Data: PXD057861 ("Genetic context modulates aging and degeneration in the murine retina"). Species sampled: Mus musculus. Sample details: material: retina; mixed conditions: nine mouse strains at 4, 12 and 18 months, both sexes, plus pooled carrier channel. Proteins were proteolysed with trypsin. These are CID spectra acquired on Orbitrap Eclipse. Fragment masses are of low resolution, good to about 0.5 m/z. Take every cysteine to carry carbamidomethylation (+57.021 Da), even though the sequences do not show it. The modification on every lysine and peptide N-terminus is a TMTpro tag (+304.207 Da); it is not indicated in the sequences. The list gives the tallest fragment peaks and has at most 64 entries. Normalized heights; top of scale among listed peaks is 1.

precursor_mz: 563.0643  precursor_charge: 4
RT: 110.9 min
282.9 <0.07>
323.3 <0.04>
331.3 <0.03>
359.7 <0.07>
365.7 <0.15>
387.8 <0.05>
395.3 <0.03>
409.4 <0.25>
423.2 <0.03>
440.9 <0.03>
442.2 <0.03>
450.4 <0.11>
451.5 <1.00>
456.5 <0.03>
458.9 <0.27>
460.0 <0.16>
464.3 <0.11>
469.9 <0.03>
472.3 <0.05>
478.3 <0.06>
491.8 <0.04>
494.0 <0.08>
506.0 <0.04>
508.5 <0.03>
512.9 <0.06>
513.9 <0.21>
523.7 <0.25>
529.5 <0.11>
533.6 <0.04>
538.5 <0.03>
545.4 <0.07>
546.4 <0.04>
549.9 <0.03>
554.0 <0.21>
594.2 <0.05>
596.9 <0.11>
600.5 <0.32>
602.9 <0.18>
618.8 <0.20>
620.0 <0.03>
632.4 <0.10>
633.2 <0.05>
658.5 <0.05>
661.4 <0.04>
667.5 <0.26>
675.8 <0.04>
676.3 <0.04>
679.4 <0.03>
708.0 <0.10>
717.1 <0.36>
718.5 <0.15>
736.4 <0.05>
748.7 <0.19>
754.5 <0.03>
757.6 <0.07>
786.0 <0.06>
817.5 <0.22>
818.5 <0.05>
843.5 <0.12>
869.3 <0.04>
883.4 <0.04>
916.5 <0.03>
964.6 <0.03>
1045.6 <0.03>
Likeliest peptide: LNEGVVEFASYGDLK
Match confidence: secure
Close rivals: none found
Calculated mass: 2248.2236 Da; Precursor error: +2.0 ppm; Matched intensity: 57%; Backbone bonds with an ion: 11 of 14; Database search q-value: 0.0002; Protein: Serine/arginine-rich splicing factor 5 (Srsf5, O35326); Protein's organism: Mus musculus; Measured neutral mass: 2248.228 Da; Order taken from the database: L1-G4
Peak assignments: {"451.5": "y1", "679.4": "y3", "736.4": "y4", "450.4": "y5^2", "529.5": "y7^2", "602.9": "y8^2", "667.5": "y9^2", "717.1": "y10^2", "718.5": "b4", "817.5": "b5", "409.4": "b5^2", "458.9": "b6^2", "1045.6": "b7", "523.7": "b7^2", "596.9": "b8^2", "632.4": "b9^2", "843.5": "b13^2", "708.0": "y10-H2O^2", "748.7": "b11-H2O^2", "818.5": "b5 13C"}